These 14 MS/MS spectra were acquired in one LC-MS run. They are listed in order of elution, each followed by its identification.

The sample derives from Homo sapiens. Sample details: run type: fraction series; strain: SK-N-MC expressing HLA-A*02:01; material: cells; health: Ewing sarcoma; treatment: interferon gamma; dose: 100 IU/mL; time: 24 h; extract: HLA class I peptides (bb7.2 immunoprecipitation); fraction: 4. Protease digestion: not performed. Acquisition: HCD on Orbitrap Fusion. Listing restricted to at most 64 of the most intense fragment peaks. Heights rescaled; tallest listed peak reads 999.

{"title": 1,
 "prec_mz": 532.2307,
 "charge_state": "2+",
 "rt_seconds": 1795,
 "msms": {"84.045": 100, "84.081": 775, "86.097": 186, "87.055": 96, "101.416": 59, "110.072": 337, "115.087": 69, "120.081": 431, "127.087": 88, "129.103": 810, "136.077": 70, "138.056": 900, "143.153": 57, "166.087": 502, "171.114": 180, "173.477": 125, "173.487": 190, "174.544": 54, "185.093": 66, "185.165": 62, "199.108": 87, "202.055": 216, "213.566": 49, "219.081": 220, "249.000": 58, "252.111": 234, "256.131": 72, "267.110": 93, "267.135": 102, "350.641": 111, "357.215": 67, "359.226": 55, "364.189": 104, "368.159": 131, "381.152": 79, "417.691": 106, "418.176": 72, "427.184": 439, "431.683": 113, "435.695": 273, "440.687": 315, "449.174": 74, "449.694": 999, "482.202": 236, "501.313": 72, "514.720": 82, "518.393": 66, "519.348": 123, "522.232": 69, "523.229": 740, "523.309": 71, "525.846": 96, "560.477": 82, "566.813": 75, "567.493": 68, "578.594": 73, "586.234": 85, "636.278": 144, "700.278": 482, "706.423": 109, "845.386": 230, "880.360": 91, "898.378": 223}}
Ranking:
* AM[Oxidation]TEHNPTF	99%
PTMs: oxidation on M2
Intensity explained: 52%
Bonds covered: 6 of 8
Protein: Serine/threonine-protein kinase ULK4 (ULK4, Q96C45)
Neutral mass: 1062.447 Da
Assigned peaks:
* 84.045 = immonium E-H2O
* 87.055 = immonium N
* 110.072 = immonium H
* 120.081 = immonium F
* 166.087 = y1
* 171.114 = internal PT-CO
* 199.108 = internal PT
* 219.081 = b2
* 252.111 = internal HN
* 256.131 = b3-CH4SO
* 267.110 = internal EH
* 267.135 = y2
* 350.641 = b6 2+
* 364.189 = y3
* 368.159 = internal TEH
* 381.152 = internal EHN
* 440.687 = b8-H2O 2+
* 449.174 = b4
* 449.694 = b8 2+
* 482.202 = internal TEHN
* 522.232 = b5-CH4SO
* 523.229 = prec-H2O 2+
* 586.234 = b5
* 636.278 = b6-CH4SO
* 700.278 = b6
* 845.386 = y7
* 898.378 = b8

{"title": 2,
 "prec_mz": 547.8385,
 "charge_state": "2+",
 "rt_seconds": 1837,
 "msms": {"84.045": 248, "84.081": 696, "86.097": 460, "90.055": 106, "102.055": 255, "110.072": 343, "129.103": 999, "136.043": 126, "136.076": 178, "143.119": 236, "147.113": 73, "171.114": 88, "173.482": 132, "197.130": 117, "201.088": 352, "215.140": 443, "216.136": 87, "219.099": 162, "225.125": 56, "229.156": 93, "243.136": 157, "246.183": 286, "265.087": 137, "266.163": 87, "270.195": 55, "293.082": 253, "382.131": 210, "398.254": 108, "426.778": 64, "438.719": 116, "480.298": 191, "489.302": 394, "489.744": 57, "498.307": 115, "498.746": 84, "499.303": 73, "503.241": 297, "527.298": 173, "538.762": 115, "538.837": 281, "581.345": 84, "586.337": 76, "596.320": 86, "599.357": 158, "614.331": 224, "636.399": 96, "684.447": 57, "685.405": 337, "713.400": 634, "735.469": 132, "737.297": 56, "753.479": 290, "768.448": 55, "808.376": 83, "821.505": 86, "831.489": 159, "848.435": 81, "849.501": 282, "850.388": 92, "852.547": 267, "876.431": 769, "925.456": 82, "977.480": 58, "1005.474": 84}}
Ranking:
* ELVTRIHKV	99%
PTMs: none
Intensity explained: 42%
Bonds covered: 5 of 8
Protein: UBX domain-containing protein 4 (UBXN4, Q92575)
Neutral mass: 1093.662 Da
Assigned peaks:
* 84.045 = immonium E-H2O
* 84.081 = immonium K-NH3
* 86.097 = immonium L/I
* 102.055 = a1
* 110.072 = immonium H
* 215.140 = a2
* 225.125 = b2-H2O
* 229.156 = y2-NH3
* 243.136 = b2
* 246.183 = y2
* 426.778 = y7 2+
* 480.298 = b8-H2O 2+
* 489.302 = b8 2+
* 538.837 = prec-H2O 2+
* 581.345 = b5-H2O
* 599.357 = b5
* 735.469 = y6-H2O
* 753.479 = y6
* 821.505 = a7
* 831.489 = b7-H2O
* 849.501 = b7
* 852.547 = y7

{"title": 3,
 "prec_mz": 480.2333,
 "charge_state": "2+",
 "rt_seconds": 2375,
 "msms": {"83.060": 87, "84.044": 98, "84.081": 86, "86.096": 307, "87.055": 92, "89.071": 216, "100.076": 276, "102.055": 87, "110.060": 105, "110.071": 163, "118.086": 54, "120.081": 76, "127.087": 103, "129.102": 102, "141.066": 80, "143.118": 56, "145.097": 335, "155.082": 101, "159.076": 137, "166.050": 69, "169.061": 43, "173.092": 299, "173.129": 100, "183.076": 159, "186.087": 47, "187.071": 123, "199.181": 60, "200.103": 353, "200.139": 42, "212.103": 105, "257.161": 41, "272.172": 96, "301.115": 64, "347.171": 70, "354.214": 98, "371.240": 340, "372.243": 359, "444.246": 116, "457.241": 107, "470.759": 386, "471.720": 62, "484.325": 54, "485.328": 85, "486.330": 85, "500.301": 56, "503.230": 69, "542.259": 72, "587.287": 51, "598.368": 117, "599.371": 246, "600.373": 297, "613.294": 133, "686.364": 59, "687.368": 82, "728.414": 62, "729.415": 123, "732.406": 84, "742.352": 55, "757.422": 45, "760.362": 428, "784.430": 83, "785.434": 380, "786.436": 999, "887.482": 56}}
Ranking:
* AQFAGDHTL	90%
PTMs: none
Intensity explained: 21%
Bonds covered: 3 of 8
Protein: Lysine-specific histone demethylase 2 (KDM1B, Q8NB78)
Neutral mass: 958.452 Da
Assigned peaks:
* 84.044 = immonium Q-NH3
* 86.096 = immonium L/I
* 110.071 = immonium H
* 120.081 = immonium F
* 183.076 = b2-NH3
* 200.103 = b2
* 347.171 = b3
* 471.720 = prec-NH3 2+
* 542.259 = y5
* 613.294 = y6
* 742.352 = y7-H2O
* 760.362 = y7
Probable second peptide in the scan: ATGENLPRV/2 at m/z 478.76, with y1 118.086, b2 173.092, y3 371.240, y4 484.325, y5 598.368, y7 784.430

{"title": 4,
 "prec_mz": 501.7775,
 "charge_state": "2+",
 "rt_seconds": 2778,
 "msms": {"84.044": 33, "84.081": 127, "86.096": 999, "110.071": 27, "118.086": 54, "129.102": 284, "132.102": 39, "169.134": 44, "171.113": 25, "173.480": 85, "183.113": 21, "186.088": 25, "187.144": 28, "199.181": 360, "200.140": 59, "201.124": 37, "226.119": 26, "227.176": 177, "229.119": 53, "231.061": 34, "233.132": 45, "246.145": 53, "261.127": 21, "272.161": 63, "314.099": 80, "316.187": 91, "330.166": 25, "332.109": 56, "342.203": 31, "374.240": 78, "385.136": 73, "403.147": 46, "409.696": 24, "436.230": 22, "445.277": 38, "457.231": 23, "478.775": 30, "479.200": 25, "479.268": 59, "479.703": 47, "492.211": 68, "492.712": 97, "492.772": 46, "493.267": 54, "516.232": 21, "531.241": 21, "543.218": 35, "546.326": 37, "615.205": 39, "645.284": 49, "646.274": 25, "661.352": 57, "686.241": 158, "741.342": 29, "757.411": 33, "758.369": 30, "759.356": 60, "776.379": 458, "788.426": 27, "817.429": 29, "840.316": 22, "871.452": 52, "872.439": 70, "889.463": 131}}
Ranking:
* ILDDTAKNL	99%
PTMs: none
Intensity explained: 65%
Bonds covered: 8 of 8
Protein: Transport and Golgi organization protein 1 homolog (MIA3, Q5JRA6)
Neutral mass: 1001.540 Da
Assigned peaks:
* 84.081 = immonium K-NH3
* 86.096 = immonium L/I
* 132.102 = y1
* 199.181 = a2
* 200.140 = internal AK
* 227.176 = b2
* 229.119 = y2-NH3
* 231.061 = internal DD
* 246.145 = y2
* 314.099 = internal DDT-H2O
* 332.109 = internal DDT
* 342.203 = b3
* 374.240 = y3
* 403.147 = internal DDTA
* 436.230 = b8 2+
* 445.277 = y4
* 457.231 = b4
* 492.772 = prec-H2O 2+
* 493.267 = prec-NH3 2+
* 546.326 = y5
* 661.352 = y6
* 757.411 = b7
* 758.369 = y7-H2O
* 759.356 = y7-NH3
* 776.379 = y7
* 871.452 = b8
* 872.439 = y8-NH3
* 889.463 = y8

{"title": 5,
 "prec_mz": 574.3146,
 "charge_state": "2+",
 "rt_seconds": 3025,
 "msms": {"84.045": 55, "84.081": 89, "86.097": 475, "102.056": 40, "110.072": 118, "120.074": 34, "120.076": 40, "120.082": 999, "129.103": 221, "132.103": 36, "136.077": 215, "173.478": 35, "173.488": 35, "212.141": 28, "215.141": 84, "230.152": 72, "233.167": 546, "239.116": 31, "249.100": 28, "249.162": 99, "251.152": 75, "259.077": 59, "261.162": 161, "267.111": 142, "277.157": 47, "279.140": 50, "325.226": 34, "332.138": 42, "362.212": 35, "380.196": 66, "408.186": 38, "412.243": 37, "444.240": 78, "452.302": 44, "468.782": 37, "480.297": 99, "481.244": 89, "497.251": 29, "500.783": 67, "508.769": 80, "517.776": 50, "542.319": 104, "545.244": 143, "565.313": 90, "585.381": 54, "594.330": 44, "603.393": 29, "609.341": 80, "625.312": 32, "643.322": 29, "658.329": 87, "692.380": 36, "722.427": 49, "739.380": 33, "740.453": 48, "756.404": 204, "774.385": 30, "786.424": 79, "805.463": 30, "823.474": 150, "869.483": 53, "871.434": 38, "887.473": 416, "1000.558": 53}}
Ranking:
* FLTKIHEM[Oxidation]L	99%
PTMs: oxidation on M8
Intensity explained: 76%
Bonds covered: 8 of 8
Protein: Apolipoprotein L2 (APOL2, Q9BQE5)
Neutral mass: 1146.615 Da
Assigned peaks:
* 84.045 = immonium E-H2O
* 84.081 = immonium K-NH3
* 86.097 = immonium L/I
* 102.056 = immonium E
* 110.072 = immonium H
* 120.082 = immonium F
* 132.103 = y1
* 212.141 = internal TK-H2O
* 215.141 = y2-CH4SO
* 230.152 = internal TK
* 233.167 = a2
* 239.116 = internal HE-CO
* 249.100 = internal HE-H2O
* 251.152 = internal IH
* 261.162 = b2
* 267.111 = internal HE
* 279.140 = y2
* 362.212 = b3
* 380.196 = internal IHE
* 408.186 = y3
* 412.243 = y7-CH4SO 2+
* 444.240 = y7 2+
* 468.782 = y8-CH4SO 2+
* 480.297 = internal TKIH
* 481.244 = y4-CH4SO
* 500.783 = y8 2+
* 508.769 = b8 2+
* 542.319 = prec-CH4SO 2+
* 545.244 = y4
* 565.313 = prec-H2O 2+
* 585.381 = b5-H2O
* 594.330 = y5-CH4SO
* 603.393 = b5
* 658.329 = y5
* 722.427 = y6-CH4SO
* 740.453 = b6
* 786.424 = y6
* 823.474 = y7-CH4SO
* 887.473 = y7
* 1000.558 = y8

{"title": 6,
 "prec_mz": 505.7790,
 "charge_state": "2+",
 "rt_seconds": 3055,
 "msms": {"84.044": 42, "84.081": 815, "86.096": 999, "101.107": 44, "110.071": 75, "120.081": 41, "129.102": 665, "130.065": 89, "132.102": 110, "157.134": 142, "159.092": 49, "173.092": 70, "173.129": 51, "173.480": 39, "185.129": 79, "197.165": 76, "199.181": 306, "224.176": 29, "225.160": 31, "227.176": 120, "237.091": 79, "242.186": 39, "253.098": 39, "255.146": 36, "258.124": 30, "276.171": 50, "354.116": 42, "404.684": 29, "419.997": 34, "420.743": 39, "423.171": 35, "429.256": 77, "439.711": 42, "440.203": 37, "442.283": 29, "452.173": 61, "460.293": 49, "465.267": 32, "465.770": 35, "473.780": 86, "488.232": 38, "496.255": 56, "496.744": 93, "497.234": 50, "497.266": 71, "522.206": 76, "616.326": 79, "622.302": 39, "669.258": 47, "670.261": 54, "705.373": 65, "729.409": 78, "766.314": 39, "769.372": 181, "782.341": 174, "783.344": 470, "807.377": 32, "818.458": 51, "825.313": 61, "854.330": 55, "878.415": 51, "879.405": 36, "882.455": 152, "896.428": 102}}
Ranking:
* KLFKAWM[Oxidation]A	98%
PTMs: oxidation on M7
Intensity explained: 42%
Bonds covered: 5 of 7
Protein: eIF5-mimic protein 1 (BZW2, Q9Y6E2)
Neutral mass: 1009.543 Da
Assigned peaks:
* 84.081 = immonium K-NH3
* 86.096 = immonium L/I
* 101.107 = a1
* 120.081 = immonium F
* 159.092 = immonium W
* 173.092 = y2-CH4SO
* 224.176 = b2-H2O
* 225.160 = b2-NH3
* 237.091 = y2
* 242.186 = b2
* 423.171 = y3
* 460.293 = internal LFKA
* 473.780 = prec-CH4SO 2+
* 497.266 = prec-NH3 2+
* 622.302 = y5
* 705.373 = y6-CH4SO
* 769.372 = y6
* 818.458 = y7-CH4SO
* 882.455 = y7

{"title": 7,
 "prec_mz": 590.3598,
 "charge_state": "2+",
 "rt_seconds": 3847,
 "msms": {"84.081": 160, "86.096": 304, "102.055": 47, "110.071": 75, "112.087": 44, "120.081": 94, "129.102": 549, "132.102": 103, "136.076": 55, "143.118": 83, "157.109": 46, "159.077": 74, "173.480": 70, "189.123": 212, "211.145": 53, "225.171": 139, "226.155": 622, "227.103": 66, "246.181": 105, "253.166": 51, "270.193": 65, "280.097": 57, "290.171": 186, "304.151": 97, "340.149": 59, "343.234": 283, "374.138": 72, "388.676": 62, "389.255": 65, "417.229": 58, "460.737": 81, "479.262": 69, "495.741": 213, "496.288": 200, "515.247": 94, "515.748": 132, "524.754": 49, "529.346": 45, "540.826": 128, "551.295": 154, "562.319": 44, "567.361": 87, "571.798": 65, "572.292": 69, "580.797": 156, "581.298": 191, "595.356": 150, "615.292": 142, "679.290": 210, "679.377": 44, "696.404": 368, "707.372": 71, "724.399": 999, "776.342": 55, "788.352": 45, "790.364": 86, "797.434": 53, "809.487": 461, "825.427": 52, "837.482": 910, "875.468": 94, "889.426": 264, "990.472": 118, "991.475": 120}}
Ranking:
* RLPEVELPKV	99%
PTMs: none
Intensity explained: 44%
Bonds covered: 6 of 9
Protein: Periaxin (PRX, Q9BXM0)
Neutral mass: 1178.705 Da
Assigned peaks:
* 84.081 = immonium K-NH3
* 86.096 = immonium L/I
* 102.055 = immonium E
* 112.087 = immonium R-NH3
* 246.181 = y2
* 253.166 = b2-NH3
* 270.193 = b2
* 343.234 = y3
* 479.262 = b4-NH3
* 496.288 = b4
* 567.361 = a5
* 595.356 = b5
* 696.404 = a6
* 707.372 = b6-NH3
* 724.399 = b6
* 809.487 = a7
* 837.482 = b7

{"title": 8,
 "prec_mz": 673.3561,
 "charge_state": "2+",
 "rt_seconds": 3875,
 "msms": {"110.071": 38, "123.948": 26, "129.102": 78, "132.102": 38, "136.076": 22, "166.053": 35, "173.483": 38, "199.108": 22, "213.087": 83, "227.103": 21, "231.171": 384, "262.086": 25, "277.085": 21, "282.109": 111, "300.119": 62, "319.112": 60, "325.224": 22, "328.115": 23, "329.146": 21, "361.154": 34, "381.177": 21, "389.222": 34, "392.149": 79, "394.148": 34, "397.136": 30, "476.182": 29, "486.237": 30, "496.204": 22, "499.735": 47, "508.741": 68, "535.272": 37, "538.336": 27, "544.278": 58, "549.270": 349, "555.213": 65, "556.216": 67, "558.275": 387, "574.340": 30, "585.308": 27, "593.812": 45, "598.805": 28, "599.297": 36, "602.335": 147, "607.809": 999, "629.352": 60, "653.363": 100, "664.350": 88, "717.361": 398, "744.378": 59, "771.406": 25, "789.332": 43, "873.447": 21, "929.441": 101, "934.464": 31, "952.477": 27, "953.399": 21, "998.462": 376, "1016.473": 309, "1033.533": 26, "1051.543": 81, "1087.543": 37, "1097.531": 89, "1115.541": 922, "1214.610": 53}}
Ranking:
* KLM[Oxidation]NVDPDSVVL	99%
PTMs: oxidation on M3
Intensity explained: 85%
Bonds covered: 7 of 11
Protein: Growth arrest and DNA damage-inducible protein GADD45 beta (GADD45B, O75293)
Neutral mass: 1344.698 Da
Assigned peaks:
* 132.102 = y1
* 213.087 = internal DP
* 231.171 = y2
* 262.086 = internal M[Oxidation]N
* 282.109 = internal PDS-H2O
* 300.119 = internal PDS
* 325.224 = b3-CH4SO
* 328.115 = internal DPD
* 329.146 = internal NVD
* 361.154 = internal M[Oxidation]NV
* 389.222 = b3
* 476.182 = internal M[Oxidation]NVD
* 486.237 = b4-NH3
* 499.735 = b9-H2O 2+
* 508.741 = b9 2+
* 538.336 = b5-CH4SO
* 549.270 = b10-H2O 2+
* 558.275 = b10 2+
* 574.340 = a5
* 585.308 = b5-NH3
* 598.805 = b11-H2O 2+
* 599.297 = b11-NH3 2+
* 602.335 = b5
* 607.809 = b11 2+
* 629.352 = y6
* 653.363 = b6-CH4SO
* 664.350 = prec-H2O 2+
* 717.361 = b6
* 744.378 = y7
* 929.441 = b8
* 952.477 = b9-CH4SO
* 998.462 = b9-H2O
* 1016.473 = b9
* 1051.543 = b10-CH4SO
* 1087.543 = a10
* 1097.531 = b10-H2O
* 1115.541 = b10
* 1214.610 = b11

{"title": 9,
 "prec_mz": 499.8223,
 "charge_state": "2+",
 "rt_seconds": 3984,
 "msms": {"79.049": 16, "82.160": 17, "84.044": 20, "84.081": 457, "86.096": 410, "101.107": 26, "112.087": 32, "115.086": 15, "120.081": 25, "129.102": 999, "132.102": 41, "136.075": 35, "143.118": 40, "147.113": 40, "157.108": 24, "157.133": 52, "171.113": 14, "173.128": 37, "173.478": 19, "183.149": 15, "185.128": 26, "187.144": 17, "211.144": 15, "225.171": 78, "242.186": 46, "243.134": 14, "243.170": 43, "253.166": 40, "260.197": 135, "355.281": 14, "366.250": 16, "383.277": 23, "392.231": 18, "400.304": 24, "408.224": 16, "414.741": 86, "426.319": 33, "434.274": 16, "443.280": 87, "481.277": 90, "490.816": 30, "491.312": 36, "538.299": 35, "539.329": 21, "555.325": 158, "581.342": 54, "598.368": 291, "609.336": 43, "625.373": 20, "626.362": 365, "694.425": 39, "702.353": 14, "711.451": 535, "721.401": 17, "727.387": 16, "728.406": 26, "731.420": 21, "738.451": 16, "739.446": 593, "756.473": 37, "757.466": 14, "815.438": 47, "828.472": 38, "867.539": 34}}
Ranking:
* RLLDGALKL	99%
PTMs: none
Intensity explained: 63%
Bonds covered: 5 of 8
Protein: CLIP-associating protein 2 (CLASP2, O75122)
Neutral mass: 997.630 Da
Assigned peaks:
* 84.081 = immonium K-NH3
* 86.096 = immonium L/I
* 101.107 = immonium K
* 112.087 = immonium R-NH3
* 132.102 = y1
* 157.133 = internal AL-CO
* 185.128 = internal AL
* 242.186 = y2-H2O
* 243.170 = y2-NH3
* 253.166 = b2-NH3
* 260.197 = y2
* 355.281 = a3
* 366.250 = b3-NH3
* 383.277 = b3
* 434.274 = b8 2+
* 481.277 = b4-NH3
* 490.816 = prec-H2O 2+
* 491.312 = prec-NH3 2+
* 538.299 = b5-NH3
* 555.325 = b5
* 598.368 = a6
* 609.336 = b6-NH3
* 626.362 = b6
* 711.451 = a7
* 739.446 = b7
* 867.539 = b8

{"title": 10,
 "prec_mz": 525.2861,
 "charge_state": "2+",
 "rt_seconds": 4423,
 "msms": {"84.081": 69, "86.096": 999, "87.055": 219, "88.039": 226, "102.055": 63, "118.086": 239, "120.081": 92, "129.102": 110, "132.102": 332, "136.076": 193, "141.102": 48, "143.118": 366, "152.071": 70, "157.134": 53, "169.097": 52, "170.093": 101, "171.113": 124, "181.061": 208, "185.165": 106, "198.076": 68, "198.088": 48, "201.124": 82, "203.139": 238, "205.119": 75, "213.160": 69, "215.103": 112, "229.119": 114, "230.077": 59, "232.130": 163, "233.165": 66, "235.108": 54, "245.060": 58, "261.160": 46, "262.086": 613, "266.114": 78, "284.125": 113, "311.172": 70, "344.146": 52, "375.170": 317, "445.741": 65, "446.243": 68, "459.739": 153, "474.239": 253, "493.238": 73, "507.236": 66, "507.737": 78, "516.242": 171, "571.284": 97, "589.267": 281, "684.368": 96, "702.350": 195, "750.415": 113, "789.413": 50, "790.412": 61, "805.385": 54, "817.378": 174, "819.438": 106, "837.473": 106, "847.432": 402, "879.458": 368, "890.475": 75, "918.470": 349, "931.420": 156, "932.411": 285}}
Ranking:
* GLEDRLYAL	99%
PTMs: none
Intensity explained: 43%
Bonds covered: 6 of 8
Protein: RB1-inducible coiled-coil protein 1 (RB1CC1, Q8TDY2)
Neutral mass: 1048.558 Da
Assigned peaks:
* 86.096 = immonium L/I
* 88.039 = immonium D
* 102.055 = immonium E
* 132.102 = y1
* 136.076 = immonium Y
* 143.118 = a2
* 171.113 = b2
* 203.139 = y2
* 459.739 = b8 2+
* 571.284 = b5
* 684.368 = b6
* 750.415 = y6
* 819.438 = a7
* 847.432 = b7
* 879.458 = y7
* 890.475 = a8
* 918.470 = b8
Probable second peptide in the scan: NM[Oxidation]IVDLDNV/2 at m/z 524.75, with y1 118.086, y2 232.130, b2 262.086, b3 375.170, b4 474.239, b5 589.267, b6 702.350, b7 817.378, b8 931.420

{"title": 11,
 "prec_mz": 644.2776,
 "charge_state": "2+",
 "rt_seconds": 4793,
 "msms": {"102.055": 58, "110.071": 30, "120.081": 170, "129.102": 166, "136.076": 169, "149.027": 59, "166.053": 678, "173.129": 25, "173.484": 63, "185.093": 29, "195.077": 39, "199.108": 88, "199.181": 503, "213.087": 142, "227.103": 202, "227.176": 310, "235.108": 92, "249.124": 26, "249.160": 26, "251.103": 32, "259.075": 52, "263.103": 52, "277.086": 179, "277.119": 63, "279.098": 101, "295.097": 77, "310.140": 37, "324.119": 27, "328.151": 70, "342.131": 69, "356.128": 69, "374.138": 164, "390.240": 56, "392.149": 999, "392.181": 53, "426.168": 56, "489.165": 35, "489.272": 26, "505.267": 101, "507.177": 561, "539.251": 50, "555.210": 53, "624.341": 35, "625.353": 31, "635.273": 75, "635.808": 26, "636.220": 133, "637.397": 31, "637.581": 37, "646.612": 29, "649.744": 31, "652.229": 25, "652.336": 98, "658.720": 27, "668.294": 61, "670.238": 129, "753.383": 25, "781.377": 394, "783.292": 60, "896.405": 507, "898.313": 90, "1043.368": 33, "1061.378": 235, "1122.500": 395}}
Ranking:
* IIYDFEDPEM[Oxidation]	99%
PTMs: oxidation on M10
Intensity explained: 88%
Bonds covered: 8 of 9
Protein: DNA-directed RNA polymerase II subunit RPB2 (POLR2B, P30876)
Neutral mass: 1286.541 Da
Assigned peaks:
* 102.055 = immonium E
* 120.081 = immonium F
* 136.076 = immonium Y
* 166.053 = y1
* 185.093 = internal DP-CO
* 199.108 = internal PE-CO
* 199.181 = a2
* 213.087 = internal DP
* 227.103 = internal PE
* 227.176 = b2
* 235.108 = internal DF-CO
* 249.124 = internal FE-CO
* 251.103 = internal YD-CO
* 263.103 = internal DF
* 277.086 = y2-H2O
* 277.119 = internal FE
* 279.098 = internal YD
* 295.097 = y2
* 324.119 = internal EDP-H2O
* 328.151 = y3-CH4SO
* 342.131 = internal EDP
* 374.138 = y3-H2O
* 390.240 = b3
* 392.149 = y3
* 392.181 = internal IYD
* 426.168 = internal YDF
* 489.165 = y4-H2O
* 505.267 = b4
* 507.177 = y4
* 539.251 = internal IYDF
* 555.210 = internal YDFE
* 624.341 = a5
* 635.273 = prec-H2O 2+
* 636.220 = y5
* 652.336 = b5
* 753.383 = a6
* 781.377 = b6
* 783.292 = y6
* 896.405 = b7
* 898.313 = y7
* 1043.368 = y8-H2O
* 1061.378 = y8
* 1122.500 = b9

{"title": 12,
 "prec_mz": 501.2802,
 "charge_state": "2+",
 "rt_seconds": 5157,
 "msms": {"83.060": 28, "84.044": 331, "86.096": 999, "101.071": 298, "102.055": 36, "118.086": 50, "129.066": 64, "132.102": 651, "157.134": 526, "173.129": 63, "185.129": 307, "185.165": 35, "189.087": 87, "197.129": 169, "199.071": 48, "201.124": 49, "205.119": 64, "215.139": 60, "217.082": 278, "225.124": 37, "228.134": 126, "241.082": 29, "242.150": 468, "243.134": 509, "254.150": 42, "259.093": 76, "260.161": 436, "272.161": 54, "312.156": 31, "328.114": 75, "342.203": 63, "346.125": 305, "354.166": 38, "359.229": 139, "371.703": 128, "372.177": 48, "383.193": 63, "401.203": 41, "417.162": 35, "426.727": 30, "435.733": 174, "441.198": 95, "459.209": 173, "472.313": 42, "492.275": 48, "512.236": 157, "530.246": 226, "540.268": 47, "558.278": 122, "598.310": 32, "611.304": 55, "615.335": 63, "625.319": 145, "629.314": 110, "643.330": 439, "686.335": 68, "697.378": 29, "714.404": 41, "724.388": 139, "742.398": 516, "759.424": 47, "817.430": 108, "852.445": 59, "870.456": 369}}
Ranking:
* ALSEELVQL	99%
PTMs: none
Intensity explained: 85%
Bonds covered: 7 of 8
Protein: Kinesin-1 heavy chain (KIF5B, P33176)
Neutral mass: 1000.546 Da
Assigned peaks:
* 84.044 = immonium E-H2O
* 86.096 = immonium L/I
* 101.071 = immonium Q
* 102.055 = immonium E
* 132.102 = y1
* 157.134 = a2
* 173.129 = internal LS-CO
* 185.129 = b2
* 189.087 = internal SE-CO
* 199.071 = internal SE-H2O
* 201.124 = internal LS
* 217.082 = internal SE
* 228.134 = internal VQ
* 241.082 = internal EE-H2O
* 242.150 = y2-H2O
* 243.134 = y2-NH3
* 254.150 = b3-H2O
* 259.093 = internal EE
* 260.161 = y2
* 272.161 = b3
* 328.114 = internal SEE-H2O
* 342.203 = y3-NH3
* 346.125 = internal SEE
* 354.166 = internal EEL-H2O
* 359.229 = y3
* 372.177 = internal EEL
* 383.193 = b4-H2O
* 401.203 = b4
* 459.209 = internal LSEE
* 472.313 = y4
* 492.275 = prec-H2O 2+
* 512.236 = b5-H2O
* 530.246 = b5
* 615.335 = a6
* 625.319 = b6-H2O
* 643.330 = b6
* 714.404 = a7
* 724.388 = b7-H2O
* 742.398 = b7
* 817.430 = y7
* 852.445 = b8-H2O
* 870.456 = b8

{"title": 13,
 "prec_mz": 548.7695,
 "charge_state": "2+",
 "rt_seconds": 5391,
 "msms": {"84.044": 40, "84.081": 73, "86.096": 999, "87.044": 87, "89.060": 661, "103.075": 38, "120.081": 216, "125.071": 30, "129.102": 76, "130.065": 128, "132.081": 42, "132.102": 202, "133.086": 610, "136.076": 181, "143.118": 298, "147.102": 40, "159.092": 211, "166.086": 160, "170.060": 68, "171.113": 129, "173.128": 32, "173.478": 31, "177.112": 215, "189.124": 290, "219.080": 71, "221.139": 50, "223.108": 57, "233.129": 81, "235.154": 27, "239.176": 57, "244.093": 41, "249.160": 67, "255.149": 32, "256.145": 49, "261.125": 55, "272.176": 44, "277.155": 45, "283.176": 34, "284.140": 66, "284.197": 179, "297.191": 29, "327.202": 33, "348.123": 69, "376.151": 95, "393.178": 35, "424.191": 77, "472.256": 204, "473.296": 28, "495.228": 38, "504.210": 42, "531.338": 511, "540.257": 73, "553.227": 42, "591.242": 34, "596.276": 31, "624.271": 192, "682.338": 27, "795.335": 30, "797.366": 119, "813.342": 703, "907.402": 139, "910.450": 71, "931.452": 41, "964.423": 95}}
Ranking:
* GLIPYDQSGF	99%
PTMs: none
Intensity explained: 39%
Bonds covered: 5 of 9
Neutral mass: 1095.524 Da
Assigned peaks:
* 84.044 = immonium Q-NH3
* 86.096 = immonium L/I
* 120.081 = immonium F
* 136.076 = immonium Y
* 143.118 = a2
* 166.086 = y1
* 171.113 = b2
* 223.108 = y2
* 284.197 = b3
* 376.151 = internal PYD
* 504.210 = internal PYDQ
* 540.257 = prec-NH3 2+
* 553.227 = y5
* 591.242 = internal PYDQS
* 795.335 = y7-H2O
* 813.342 = y7
* 931.452 = b9

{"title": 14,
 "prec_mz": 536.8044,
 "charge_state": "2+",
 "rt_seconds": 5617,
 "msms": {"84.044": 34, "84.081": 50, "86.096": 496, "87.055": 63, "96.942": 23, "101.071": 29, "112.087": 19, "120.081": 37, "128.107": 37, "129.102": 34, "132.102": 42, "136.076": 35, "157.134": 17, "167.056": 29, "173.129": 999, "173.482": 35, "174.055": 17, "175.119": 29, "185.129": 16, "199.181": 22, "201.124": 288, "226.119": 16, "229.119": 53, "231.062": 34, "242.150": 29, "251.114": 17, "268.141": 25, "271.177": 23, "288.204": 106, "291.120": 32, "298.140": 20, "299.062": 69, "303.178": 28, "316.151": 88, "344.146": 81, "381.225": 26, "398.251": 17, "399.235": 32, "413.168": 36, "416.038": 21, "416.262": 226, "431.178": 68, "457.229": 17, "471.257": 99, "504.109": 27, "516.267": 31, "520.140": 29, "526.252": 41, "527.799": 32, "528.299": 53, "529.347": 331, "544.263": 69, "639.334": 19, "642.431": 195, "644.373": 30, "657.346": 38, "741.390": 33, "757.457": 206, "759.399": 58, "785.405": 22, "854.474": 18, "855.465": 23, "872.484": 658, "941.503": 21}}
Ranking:
* SLDDLLQRL	99%
PTMs: none
Intensity explained: 83%
Bonds covered: 7 of 8
Protein: Multifunctional protein CAD (CAD, P27708)
Neutral mass: 1071.594 Da
Assigned peaks:
* 84.044 = immonium Q-NH3
* 86.096 = immonium L/I
* 101.071 = immonium Q
* 112.087 = immonium R-NH3
* 132.102 = y1
* 173.129 = a2
* 201.124 = b2
* 229.119 = internal LD
* 231.062 = internal DD
* 242.150 = internal LQ
* 271.177 = y2-NH3
* 288.204 = y2
* 298.140 = b3-H2O
* 316.151 = b3
* 344.146 = internal LDD
* 398.251 = y3-H2O
* 399.235 = y3-NH3
* 413.168 = b4-H2O
* 416.262 = y3
* 431.178 = b4
* 457.229 = internal LDDL
* 471.257 = b8 2+
* 516.267 = a5
* 526.252 = b5-H2O
* 527.799 = prec-H2O 2+
* 529.347 = y4
* 544.263 = b5
* 639.334 = b6-H2O
* 642.431 = y5
* 657.346 = b6
* 757.457 = y6
* 785.405 = b7
* 854.474 = y7-H2O
* 855.465 = y7-NH3
* 872.484 = y7
* 941.503 = b8